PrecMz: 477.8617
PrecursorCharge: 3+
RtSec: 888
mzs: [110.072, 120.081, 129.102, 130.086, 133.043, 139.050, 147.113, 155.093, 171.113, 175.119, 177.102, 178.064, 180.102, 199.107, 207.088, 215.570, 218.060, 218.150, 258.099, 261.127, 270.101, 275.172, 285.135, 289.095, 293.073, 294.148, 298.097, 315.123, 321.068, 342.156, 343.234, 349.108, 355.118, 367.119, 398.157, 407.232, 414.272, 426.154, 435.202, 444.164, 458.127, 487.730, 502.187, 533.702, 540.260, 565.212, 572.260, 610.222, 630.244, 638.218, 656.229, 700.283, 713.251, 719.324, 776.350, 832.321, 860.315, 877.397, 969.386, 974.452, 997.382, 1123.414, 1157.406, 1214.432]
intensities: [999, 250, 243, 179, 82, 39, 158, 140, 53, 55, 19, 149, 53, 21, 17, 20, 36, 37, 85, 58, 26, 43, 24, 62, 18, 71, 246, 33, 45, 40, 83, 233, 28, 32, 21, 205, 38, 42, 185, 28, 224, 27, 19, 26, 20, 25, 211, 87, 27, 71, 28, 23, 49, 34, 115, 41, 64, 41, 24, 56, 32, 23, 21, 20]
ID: HC[Carbamidomethyl]C[Carbamidomethyl]PTGFHC[Carbamidomethyl]GAK
Confidence: near certain
Molecular formula: C58H86N20O17S3
Monoisotopic mass: 1430.5642 Da
Mass error: -0.6 ppm
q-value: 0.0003
Protein match: Progranulin (GRN, A0A8C0M712)
Neutral mass: 1430.563 Da
Residues the ladder does not order: H1-C2
Fragment ions:
immonium H 110.07
immonium F 120.08
y1-H2O+ 129.10
y1-NH3+ 130.09
immonium C(cam) 133.04
y1+ 147.11
int PT-CO 171.11
int PT 199.11
int C[Carbamidomethyl]G 218.06
y2+ 218.15
a2+ 270.10
y3+ 275.17
int FH 285.14
int C[Carbamidomethyl]GA 289.10
int C[Carbamidomethyl]C[Carbamidomethyl]-CO 293.07
b2+ 298.10
int C[Carbamidomethyl]C[Carbamidomethyl] 321.07
int GFH 342.16
int HC[Carbamidomethyl]G 355.12
int HC[Carbamidomethyl]GA 426.15
y4+ 435.20
b3+ 458.13
y9++ 487.73
int GFHC[Carbamidomethyl] 502.19
int PTGFH 540.26
y5+ 572.26
b5-H2O+ 638.22
b5+ 656.23
int PTGFHC[Carbamidomethyl] 700.28
b6+ 713.25
y6+ 719.32
y7+ 776.35
a7+ 832.32
b7+ 860.32
y8+ 877.40
a8+ 969.39
y9+ 974.45
b8+ 997.38
b9+ 1157.41
b10+ 1214.43

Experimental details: Organism: Canis lupus familiaris. 48 h serum-free DMEM conditioned medium; TCA/deoxycholate precipitation, DTT/IAA, trypsin digestion; EASY-nLC 1200 C18 2 h gradient; Q Exactive Plus DDA top-12. Cleavage enzyme: trypsin. Spectra were acquired on Q Exactive Plus.